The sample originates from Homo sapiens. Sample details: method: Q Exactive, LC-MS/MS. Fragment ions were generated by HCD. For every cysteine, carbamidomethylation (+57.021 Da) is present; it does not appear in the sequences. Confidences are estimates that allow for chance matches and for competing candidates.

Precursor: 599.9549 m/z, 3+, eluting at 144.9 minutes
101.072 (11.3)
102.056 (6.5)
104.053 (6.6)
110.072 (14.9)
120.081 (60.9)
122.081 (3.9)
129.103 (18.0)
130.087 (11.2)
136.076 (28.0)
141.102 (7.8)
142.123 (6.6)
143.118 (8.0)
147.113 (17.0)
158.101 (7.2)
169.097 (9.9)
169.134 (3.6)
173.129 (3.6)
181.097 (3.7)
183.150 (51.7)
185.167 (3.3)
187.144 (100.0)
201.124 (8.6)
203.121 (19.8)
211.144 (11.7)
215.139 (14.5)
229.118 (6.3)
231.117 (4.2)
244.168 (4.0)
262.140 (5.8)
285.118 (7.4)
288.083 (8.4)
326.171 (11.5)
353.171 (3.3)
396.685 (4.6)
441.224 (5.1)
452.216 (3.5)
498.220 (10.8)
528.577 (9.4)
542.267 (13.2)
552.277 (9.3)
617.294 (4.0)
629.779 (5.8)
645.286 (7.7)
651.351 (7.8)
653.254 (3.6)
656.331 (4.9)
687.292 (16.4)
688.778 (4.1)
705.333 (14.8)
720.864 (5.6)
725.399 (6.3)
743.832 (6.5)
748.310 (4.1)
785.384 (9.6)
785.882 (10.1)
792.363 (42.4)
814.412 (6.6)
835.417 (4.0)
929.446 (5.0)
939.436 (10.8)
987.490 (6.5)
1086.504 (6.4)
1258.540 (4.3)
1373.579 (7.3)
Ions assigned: 285.118: y2 +HE, 441.224: y3 +R, 542.267: y4 +T, 705.333: y5 +Y, 353.171: y5^2+, 792.363: y6 +S, 396.685: y6^2+, 939.436: y7 +F, 1086.504: y8 +F, 1258.540: y10 +GD, 629.779: y10^2+, 1373.579: y11 +D, 687.292: y11^2+, 743.832: y12^2+ +I, 528.577: y13^3+ +P, 215.139: b2 +TI, 187.144: a2, 183.150: internal IP-CO, 201.124: internal ID-CO, 211.144: internal IP, 229.118: internal ID, 288.083: internal DGD, 326.171: internal PID, 498.220: internal PIDGD, 645.286: internal PIDGDF, 102.056: imm E, 110.072: imm H, 120.081: imm F, 136.076: imm Y
Potential peptides:
  TIPIDGDFFSYTRHE (confident)
Modifications: none
Chemical formula: C82H116N20O26
Precursor mass error: +3.3 ppm
Share of listed intensity explained: 67%
Source protein: Aldehyde dehydrogenase, mitochondrial (ALDH2, P05091)
Neutral mass: 1796.843 Da
Order taken from the database: T1-I2, G6-D7, H14-E15